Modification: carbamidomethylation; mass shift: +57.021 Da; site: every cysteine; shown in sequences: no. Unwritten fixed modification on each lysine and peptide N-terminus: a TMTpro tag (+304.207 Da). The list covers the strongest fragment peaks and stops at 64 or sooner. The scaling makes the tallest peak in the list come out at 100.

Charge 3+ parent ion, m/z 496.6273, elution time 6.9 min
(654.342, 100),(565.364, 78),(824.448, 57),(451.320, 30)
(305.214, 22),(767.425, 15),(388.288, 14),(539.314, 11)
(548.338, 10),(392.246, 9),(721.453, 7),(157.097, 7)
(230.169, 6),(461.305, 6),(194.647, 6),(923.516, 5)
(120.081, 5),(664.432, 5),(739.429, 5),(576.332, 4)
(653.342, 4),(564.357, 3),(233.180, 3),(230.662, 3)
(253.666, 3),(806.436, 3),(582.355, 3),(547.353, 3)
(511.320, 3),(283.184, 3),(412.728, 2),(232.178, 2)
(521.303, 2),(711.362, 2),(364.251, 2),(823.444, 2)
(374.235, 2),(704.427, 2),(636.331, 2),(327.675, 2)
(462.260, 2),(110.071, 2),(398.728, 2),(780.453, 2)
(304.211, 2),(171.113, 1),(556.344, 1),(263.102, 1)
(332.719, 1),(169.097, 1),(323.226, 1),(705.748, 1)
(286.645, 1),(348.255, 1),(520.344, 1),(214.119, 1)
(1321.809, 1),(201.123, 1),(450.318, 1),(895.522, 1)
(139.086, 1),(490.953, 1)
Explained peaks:
451.320 → y1
565.364 → y2
283.184 → y2++
664.432 → y3
332.719 → y3++
721.453 → y4
392.246 → b1
539.314 → b2
654.342 → b3
767.425 → b4
824.448 → b5
923.516 → b6
547.353 → y2-H2O
548.338 → y2-NH3
704.427 → y4-NH3
521.303 → b2-H2O
636.331 → b3-H2O
806.436 → b5-H2O
364.251 → a1
511.320 → a2
739.429 → a4
895.522 → a6
490.953 → prec-NH3+++
157.097 → internal-GV
171.113 → internal-IG
214.119 → internal-VN
263.102 → internal-FD
120.081 → Imm-F
305.214 → whole tag
Proposed peptide: SFDIGVNK, probability 0.99
Modified residues: only the fixed ones
Elemental formula: C55[13C]14H112N12[15N]4O19
Calculated mass: 1486.8641 Da
Mass error: -2.7 ppm
Intensity explained: 81%
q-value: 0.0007
Species: Homo sapiens
Observed mass: 1486.860 Da

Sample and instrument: The sample analysed here came from Homo sapiens. Conditions of this sample: run type: fraction series; material: spinal cord tissue; extract: high-pH reversed-phase peptide fraction; fraction: 06. The peptides result from digestion with trypsin. Mass spectrometer Orbitrap Astral, fragmentation HCD.